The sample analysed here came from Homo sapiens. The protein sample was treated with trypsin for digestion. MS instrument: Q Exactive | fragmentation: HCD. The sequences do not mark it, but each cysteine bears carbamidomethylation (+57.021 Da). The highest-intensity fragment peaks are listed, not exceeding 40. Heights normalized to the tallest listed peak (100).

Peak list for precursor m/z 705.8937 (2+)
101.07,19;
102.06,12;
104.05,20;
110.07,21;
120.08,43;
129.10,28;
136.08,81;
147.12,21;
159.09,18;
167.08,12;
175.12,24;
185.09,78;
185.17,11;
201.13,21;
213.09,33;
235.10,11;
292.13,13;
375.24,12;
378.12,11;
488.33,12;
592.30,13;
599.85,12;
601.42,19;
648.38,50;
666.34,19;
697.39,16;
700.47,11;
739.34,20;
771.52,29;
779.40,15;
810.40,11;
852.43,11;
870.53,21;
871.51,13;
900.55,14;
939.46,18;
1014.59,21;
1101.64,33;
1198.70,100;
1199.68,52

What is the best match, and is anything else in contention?
- DPPSNEAVLLSIR, almost certain

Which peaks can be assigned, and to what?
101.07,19 ?;
102.06,12 E immonium;
104.05,20 ?;
110.07,21 ?;
120.08,43 ?;
129.10,28 ?;
136.08,81 ?;
147.12,21 ?;
159.09,18 ?;
167.08,12 ?;
175.12,24 y1;
185.09,78 a2;
185.17,11 ?;
201.13,21 internal LS;
213.09,33 b2;
235.10,11 ?;
292.13,13 b3-18;
375.24,12 y3;
378.12,11 ?;
488.33,12 y4;
592.30,13 ?;
599.85,12 y11(2+);
601.42,19 y5;
648.38,50 y12(2+);
666.34,19 ?;
697.39,16 p-17(2+);
700.47,11 y6;
739.34,20 ?;
771.52,29 y7;
779.40,15 ?;
810.40,11 ?;
852.43,11 ?;
870.53,21 ?;
871.51,13 ?;
900.55,14 ?;
939.46,18 ?;
1014.59,21 ?;
1101.64,33 y10;
1198.70,100 y11;
1199.68,52 ?

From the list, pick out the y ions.
y1, y3, y4, y5, y6, y7, y10, y11 and y12.

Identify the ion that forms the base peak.
You are looking at y11 at m/z 1198.70, which corresponds to the last 11 residues (PSNEAVLLSIR), charge 1+.

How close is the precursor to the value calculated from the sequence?
A theoretical m/z of 705.8830 puts the error at +15.2 ppm.